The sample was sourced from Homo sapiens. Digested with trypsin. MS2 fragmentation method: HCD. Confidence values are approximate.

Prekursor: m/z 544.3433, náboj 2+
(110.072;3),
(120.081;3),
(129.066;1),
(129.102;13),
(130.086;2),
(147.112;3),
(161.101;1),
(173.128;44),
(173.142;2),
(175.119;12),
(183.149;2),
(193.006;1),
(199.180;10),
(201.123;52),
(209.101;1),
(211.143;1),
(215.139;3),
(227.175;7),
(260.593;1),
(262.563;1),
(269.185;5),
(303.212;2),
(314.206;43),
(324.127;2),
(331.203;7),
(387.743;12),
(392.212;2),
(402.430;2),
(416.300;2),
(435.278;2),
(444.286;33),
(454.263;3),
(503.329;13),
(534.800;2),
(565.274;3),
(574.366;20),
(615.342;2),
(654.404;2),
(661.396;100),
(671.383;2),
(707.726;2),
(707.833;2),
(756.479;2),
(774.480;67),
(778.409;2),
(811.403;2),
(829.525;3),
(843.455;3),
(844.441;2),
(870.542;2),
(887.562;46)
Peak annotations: y1 at 175.119 | y2 at 303.212 | y3 at 416.300 | y4 at 503.329 | y5 at 574.366 | y6 at 661.396 | y6 2+ at 331.203 | y7 at 774.480 | y7 2+ at 387.743 | y8 at 887.562 | y8 2+ at 444.286 | b2 at 201.123 | b3 at 314.206 | y8-NH3 at 870.542 | y8-H2O 2+ at 435.278 | a2 at 173.128 | internal LL-CO at 199.180 | internal LL at 227.175
Suggested sequence: SLLLSASIKR
Posterior probability: 99%
Monoisotopic mass: 1086.6761 Da; Cleavages seen: 8 of 9; Protein match: E3 ubiquitin-protein ligase RNF220 (RNF220, Q5VTB9); Protein positions: 269-278; Organism: Homo sapiens; Observed mass: 1086.672 Da; Stretches of unproven order: S1-L2